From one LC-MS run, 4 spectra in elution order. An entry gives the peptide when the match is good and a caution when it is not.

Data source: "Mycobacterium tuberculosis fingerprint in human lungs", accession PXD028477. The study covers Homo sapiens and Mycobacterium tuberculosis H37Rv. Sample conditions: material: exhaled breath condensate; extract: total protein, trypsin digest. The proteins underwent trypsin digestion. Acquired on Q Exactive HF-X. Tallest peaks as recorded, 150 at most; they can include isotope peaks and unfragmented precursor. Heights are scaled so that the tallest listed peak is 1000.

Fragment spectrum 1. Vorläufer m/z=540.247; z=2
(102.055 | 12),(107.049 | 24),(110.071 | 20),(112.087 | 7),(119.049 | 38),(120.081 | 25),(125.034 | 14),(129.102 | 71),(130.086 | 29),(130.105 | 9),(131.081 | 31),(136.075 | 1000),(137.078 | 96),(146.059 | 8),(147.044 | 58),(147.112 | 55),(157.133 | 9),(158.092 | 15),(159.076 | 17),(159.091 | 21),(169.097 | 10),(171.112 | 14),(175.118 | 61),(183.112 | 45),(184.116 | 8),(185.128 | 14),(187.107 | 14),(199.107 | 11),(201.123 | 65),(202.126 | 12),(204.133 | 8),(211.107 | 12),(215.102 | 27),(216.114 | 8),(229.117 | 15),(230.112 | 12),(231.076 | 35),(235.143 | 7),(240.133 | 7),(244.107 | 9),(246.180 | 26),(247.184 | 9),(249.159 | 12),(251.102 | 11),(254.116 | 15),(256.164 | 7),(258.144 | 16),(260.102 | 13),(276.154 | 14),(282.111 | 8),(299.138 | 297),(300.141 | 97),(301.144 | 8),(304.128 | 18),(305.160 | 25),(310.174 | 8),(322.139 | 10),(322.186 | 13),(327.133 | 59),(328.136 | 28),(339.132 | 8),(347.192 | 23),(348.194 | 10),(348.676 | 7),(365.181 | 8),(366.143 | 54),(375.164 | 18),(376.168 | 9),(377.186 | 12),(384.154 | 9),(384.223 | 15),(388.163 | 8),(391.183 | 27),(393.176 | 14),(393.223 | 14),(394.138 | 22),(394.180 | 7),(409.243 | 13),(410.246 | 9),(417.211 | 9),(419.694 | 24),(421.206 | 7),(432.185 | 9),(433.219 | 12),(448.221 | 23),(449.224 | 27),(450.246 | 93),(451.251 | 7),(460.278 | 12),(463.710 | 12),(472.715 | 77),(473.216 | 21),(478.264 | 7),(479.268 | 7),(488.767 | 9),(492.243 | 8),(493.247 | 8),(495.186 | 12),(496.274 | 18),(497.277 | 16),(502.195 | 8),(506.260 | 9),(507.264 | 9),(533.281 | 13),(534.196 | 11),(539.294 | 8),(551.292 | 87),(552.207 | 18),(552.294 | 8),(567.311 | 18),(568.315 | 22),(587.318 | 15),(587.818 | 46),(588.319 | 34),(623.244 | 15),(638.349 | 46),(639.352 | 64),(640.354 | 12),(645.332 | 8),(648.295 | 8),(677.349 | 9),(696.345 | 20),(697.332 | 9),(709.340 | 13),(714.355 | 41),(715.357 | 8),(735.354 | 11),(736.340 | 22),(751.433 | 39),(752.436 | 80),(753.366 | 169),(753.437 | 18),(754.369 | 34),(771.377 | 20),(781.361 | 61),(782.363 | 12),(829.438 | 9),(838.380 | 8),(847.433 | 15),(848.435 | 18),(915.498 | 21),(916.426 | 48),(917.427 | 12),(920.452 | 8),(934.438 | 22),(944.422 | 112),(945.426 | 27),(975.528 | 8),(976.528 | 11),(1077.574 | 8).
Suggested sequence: unidentified

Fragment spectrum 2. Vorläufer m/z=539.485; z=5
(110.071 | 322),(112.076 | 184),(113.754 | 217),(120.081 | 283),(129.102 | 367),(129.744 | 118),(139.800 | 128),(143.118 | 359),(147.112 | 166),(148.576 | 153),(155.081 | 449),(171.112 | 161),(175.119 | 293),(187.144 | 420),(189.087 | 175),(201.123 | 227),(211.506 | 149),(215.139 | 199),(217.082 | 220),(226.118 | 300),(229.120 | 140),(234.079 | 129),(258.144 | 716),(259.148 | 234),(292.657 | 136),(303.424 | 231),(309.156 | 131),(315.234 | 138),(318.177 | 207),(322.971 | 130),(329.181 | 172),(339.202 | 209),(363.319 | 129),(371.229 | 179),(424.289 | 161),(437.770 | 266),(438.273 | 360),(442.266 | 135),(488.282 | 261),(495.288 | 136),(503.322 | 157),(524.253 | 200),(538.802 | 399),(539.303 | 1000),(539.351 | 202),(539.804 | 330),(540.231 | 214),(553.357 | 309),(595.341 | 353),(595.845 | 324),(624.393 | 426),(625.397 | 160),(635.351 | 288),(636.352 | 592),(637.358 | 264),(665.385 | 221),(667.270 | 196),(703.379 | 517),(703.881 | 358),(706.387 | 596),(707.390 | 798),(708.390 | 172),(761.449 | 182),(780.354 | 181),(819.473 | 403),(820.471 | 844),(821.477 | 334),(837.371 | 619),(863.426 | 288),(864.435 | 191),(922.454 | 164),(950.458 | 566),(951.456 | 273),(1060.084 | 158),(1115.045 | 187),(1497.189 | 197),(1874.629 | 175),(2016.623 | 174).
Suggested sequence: AVEH[Carbamidomethyl]LDDLPGALSELSDLHAHKLR
Confidence: weak
Close rivals: AVE[Carbamidomethyl]HLDDLPGALSELSDLHAHKLR (very weak); AVEHLD[Carbamidomethyl]DLPGALSELSDLHAHKLR (very weak); AVEHLDD[Carbamidomethyl]LPGALSELSDLHAHKLR (very weak)
Localization is not certain.
Fragment ions (first sequence): 110.071: H immonium, 143.118: a2, 171.112: b2, 175.119: y1, 226.118: int. PGA, 329.181: int. GALS, 339.202: int. LPGA, 437.770: y7^2, 495.288: y8^2, 524.253: b9^2, 553.357: y4, 595.341: y10^2, 595.845: y10^2 isotope, 624.393: y5, 625.397: y5 isotope, 703.379: y12^2, 703.881: y12^2 isotope, 761.449: y6, 837.371: b7, 922.454: a8, 950.458: b8, 951.456: b8 isotope

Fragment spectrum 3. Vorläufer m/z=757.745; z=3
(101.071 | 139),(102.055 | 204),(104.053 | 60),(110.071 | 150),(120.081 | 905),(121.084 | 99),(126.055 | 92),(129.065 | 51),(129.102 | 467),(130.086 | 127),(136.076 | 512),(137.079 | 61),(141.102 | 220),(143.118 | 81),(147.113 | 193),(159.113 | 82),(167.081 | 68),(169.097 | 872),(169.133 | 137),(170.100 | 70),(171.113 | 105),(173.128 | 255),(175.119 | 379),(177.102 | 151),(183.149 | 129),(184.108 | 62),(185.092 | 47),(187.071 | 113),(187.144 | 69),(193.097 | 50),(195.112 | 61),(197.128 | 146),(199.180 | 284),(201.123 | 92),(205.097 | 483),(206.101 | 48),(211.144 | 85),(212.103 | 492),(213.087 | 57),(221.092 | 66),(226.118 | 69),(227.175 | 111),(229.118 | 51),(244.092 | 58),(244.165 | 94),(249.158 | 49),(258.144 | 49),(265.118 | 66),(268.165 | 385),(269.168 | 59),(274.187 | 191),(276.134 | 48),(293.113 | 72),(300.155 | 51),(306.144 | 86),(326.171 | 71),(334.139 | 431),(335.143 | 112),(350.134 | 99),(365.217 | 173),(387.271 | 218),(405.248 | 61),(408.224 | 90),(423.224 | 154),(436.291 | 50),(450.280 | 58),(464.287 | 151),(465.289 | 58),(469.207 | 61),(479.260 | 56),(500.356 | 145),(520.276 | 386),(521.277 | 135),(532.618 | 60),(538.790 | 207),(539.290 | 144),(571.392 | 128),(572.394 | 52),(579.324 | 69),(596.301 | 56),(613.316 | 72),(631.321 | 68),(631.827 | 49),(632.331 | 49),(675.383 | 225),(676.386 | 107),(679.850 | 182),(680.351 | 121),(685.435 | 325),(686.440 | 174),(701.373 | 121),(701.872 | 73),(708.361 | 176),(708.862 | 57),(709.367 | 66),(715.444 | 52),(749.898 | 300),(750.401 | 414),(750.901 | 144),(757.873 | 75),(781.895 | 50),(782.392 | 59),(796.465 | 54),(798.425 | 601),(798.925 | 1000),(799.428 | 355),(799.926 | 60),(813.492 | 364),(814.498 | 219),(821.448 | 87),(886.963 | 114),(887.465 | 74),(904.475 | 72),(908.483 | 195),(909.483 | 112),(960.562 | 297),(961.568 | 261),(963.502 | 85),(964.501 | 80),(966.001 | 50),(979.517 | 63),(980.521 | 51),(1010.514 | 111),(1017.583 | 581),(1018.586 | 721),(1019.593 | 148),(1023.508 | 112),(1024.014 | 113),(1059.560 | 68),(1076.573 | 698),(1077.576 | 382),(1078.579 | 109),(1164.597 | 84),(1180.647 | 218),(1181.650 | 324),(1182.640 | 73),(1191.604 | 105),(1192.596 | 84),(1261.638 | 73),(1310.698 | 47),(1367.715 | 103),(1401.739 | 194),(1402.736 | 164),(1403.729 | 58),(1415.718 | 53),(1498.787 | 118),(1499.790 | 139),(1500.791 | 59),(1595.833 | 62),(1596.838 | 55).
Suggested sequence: PAVPVPNPPPIDPASLEEFKR via the M+1 peak
Confidence: strong
Molecular formula: C105H164N26O30
Backbone bonds with an ion: 16 of 20
Residues the ladder does not order: P1-A2, P6-N7, P10-I11, F19-K20
Fragment ions: 102.055: E immonium, 120.081: F immonium, 121.084: F immonium isotope, 141.102: a2, 169.097: b2, 170.100: b2 isotope, 175.119: y1, 268.165: b3, 269.168: b3 isotope, 326.171: int. PID, 365.217: b4, 405.248: int. PPPI, 408.224: int. PVPN, 423.224: int. PPID, 436.291: a5, 450.280: y3, 464.287: b5, 465.289: b5 isotope, 520.276: int. PPPID, 521.277: int. PPPID isotope, 538.790: y9^2, 539.290: y9^2 isotope, 579.324: y4, 596.301: y10^2, 675.383: b7, 676.386: b7 isotope, 701.373: y12^2, 701.872: y12^2 isotope, 708.361: y5, 709.367: y5 isotope, 749.898: y13^2, 750.401: y13^2 isotope, 750.901: y13^2 2nd isotope, 798.425: y14^2, 798.925: y14^2 isotope, 799.428: y14^2 2nd isotope, 799.926: y14^2 3rd isotope, 821.448: y6, 908.483: y7, 909.483: y7 isotope, 979.517: y8, 980.521: y8 isotope, 1076.573: y9, 1077.576: y9 isotope, 1078.579: y9 2nd isotope, 1191.604: y10, 1401.739: y12, 1402.736: y12 isotope, 1403.729: y12 2nd isotope, 1498.787: y13, 1499.790: y13 isotope, 1500.791: y13 2nd isotope, 1595.833: y14, 1596.838: y14 isotope

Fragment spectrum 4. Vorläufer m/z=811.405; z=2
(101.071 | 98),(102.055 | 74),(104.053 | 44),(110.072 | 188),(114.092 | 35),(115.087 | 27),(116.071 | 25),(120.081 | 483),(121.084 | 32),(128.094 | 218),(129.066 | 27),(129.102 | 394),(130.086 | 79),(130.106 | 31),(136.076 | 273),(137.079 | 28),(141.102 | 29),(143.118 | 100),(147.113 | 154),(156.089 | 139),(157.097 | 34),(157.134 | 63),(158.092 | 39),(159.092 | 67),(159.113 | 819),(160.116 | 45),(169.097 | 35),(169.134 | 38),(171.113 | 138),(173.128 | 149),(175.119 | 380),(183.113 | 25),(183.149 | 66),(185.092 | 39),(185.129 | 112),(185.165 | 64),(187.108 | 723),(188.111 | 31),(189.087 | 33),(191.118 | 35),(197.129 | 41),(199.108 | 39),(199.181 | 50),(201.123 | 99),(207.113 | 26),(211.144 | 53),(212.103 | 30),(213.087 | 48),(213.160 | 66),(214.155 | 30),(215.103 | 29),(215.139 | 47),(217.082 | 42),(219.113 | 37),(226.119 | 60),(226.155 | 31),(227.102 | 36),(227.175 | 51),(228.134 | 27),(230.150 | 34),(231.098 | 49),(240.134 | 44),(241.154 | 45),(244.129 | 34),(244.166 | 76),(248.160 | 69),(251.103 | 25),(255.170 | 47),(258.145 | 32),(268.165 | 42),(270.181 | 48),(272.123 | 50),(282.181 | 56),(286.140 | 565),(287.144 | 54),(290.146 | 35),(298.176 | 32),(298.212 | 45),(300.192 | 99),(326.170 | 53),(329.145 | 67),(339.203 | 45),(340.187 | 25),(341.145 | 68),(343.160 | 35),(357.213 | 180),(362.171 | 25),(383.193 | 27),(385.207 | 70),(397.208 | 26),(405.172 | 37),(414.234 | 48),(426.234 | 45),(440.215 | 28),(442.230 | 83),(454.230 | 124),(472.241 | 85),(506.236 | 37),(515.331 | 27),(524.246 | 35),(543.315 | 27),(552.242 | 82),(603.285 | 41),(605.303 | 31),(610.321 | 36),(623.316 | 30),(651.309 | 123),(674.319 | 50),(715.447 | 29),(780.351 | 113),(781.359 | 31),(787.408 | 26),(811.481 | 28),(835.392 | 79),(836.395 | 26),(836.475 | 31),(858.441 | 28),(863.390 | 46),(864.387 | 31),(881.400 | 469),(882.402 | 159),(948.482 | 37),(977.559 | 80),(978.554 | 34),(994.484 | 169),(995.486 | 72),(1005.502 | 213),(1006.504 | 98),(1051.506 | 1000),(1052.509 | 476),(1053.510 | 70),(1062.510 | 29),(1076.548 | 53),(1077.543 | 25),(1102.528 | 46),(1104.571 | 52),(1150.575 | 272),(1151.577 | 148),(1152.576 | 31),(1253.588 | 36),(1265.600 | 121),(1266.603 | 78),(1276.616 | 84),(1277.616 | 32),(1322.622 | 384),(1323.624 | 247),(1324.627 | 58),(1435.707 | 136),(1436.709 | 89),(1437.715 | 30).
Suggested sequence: SVLGDVGITEVFS[Formyl]DR
Confidence: strong
Molecular formula: C70H112N18O26
Backbone bonds with an ion: 13 of 14
Organism: Bos taurus
Residues the ladder does not order: S1-V2
Fragment ions: 102.055: E immonium, 120.081: F immonium, 121.084: F immonium isotope, 129.102: int. VG-28, 130.106: int. VG-28 isotope, 143.118: int. LG-28, 157.097: int. VG, 158.092: y1-17, 159.113: a2, 160.116: a2 isotope, 169.097: b2-18, 171.113: int. LG, 175.119: y1, 185.165: int. VL-28, 187.108: b2, 188.111: b2 isotope, 197.129: int. IT-18, 213.087: int. TE-18, 213.160: int. VL, 215.103: int. DV, 215.139: int. IT, 231.098: int. TE, 270.181: int. VLG, 272.123: int. GDV, 282.181: b3-18, 286.140: int. LGD, 287.144: int. LGD isotope, 290.146: y2, 300.192: b3, 329.145: int. GDVG, 339.203: b4-18, 357.213: b4, 362.171: int. VFS[Formyl], 385.207: int. VLGD, 405.172: y3, 454.230: b5-18, 472.241: b5, 552.242: y4, 610.321: b7-18, 651.309: y5, 780.351: y6, 781.359: y6 isotope, 863.390: y7-18, 864.387: y7-18 isotope, 881.400: y7, 882.402: y7 isotope, 994.484: y8, 995.486: y8 isotope, 1051.506: y9, 1052.509: y9 isotope, 1053.510: y9 2nd isotope, 1150.575: y10, 1151.577: y10 isotope, 1152.576: y10 2nd isotope, 1265.600: y11, 1266.603: y11 isotope, 1322.622: y12, 1323.624: y12 isotope, 1324.627: y12 2nd isotope, 1435.707: y13, 1436.709: y13 isotope, 1437.715: y13 2nd isotope